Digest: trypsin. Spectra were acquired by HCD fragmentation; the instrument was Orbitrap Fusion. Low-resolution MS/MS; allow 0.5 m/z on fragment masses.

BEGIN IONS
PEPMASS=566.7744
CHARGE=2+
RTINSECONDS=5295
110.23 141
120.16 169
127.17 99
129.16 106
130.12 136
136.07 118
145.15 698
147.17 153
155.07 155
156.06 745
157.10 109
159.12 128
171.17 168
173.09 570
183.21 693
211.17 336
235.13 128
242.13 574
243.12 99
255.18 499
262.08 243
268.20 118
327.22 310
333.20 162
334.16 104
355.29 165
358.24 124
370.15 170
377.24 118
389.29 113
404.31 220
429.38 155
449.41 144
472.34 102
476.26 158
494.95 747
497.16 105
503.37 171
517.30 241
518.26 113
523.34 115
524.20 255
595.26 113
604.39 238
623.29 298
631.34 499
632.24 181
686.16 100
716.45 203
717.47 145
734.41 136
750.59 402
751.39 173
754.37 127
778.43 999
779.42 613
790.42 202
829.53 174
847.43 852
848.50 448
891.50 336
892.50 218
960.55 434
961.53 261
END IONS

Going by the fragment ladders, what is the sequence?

Precursor (2+) at m/z 566.7744: neutral mass 1131.534 Da.

y series, read from the C-terminus, starting from water plus a proton (19.018):
y1 156.06: +137.04 = H
y2 255.18: +99.12 = V
y3 370.15: +114.97 = D
y4 517.30: +147.15 = F
y5 631.34: +114.04 = N
y6 778.43: +147.09 = F
y7 891.50: +113.07 = L/I
What is left from the last y ion to MH+: 241.04 = maybe K/Q + L/I; order not shown

b series (read from the N-terminus; start 1.007, a proton):
b2 145.15: +144.14 = maybe G + S; order not shown
b3 242.13: +96.98 = P
b4 355.29: +113.16 = L/I

Result: (144.14 Da)PLFNFDVH, incomplete where a mass is shown. Mass does not tell L from I, so L stands for either.

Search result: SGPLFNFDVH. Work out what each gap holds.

- SG: calculated 144.053, observed 144.14
The peptide's calculated mass is 1131.535 Da.

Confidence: firm, 99%
Annotation:
156.06 → y1
255.18 → y2
370.15 → y3
517.30 → y4
631.34 → y5
778.43 → y6
891.50 → y7
494.95 → y8^2
523.34 → y9^2
145.15 → b2
242.13 → b3
355.29 → b4
127.17 → b2-18
327.22 → a4
110.23 → imm. H
120.16 → imm. F
518.26 → y4 M+1
632.24 → y5 M+1
779.42 → y6 M+1
892.50 → y7 M+1